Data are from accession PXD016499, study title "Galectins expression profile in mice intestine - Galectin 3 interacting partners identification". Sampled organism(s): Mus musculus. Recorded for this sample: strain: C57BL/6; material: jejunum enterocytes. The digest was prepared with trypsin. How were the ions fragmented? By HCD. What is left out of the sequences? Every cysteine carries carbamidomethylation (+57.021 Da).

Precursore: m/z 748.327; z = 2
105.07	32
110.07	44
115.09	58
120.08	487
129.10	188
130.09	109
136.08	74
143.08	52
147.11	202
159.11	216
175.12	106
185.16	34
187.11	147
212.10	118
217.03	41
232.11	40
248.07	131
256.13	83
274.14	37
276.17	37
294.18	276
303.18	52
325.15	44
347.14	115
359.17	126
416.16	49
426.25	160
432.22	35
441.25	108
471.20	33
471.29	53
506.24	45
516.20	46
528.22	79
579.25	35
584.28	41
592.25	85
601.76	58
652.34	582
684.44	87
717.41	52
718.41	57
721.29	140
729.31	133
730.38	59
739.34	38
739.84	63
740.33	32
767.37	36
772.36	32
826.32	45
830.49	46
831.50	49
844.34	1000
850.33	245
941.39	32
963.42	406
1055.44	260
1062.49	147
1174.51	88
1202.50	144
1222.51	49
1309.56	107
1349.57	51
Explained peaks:
- y1+ +R, 175.12
- y2+ +Q, 303.18
- y3+ +E, 432.22
- y4+ +C, 592.25
- y5+ +E, 721.29
- y6+ +E, 850.33
- y7+ +L, 963.42
- y8+ +V, 1062.49
- y9+ +C, 1222.51
- y10+ +S, 1309.56
- b2+ +SV, 187.11
- b3+ +S, 274.14
- b3-H2O+, 256.13
- b4-H2O+, 416.16
- a2+, 159.11
- internal VSC, 347.14
Top hit: SVSCVLEECEQR
Match confidence: 99%
PTMs: only the fixed ones
Elemental formula: C58H98N18O24S2
Calculated monoisotopic mass: 1494.6443 Da
Share of listed intensity explained: 26%
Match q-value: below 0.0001
Protein: Protein mono-ADP-ribosyltransferase PARP14 (Parp14, Q2EMV9)
Position in protein: 1321-1332
Taxon: Mus musculus
Order not fixed by the main ion series: S1-V2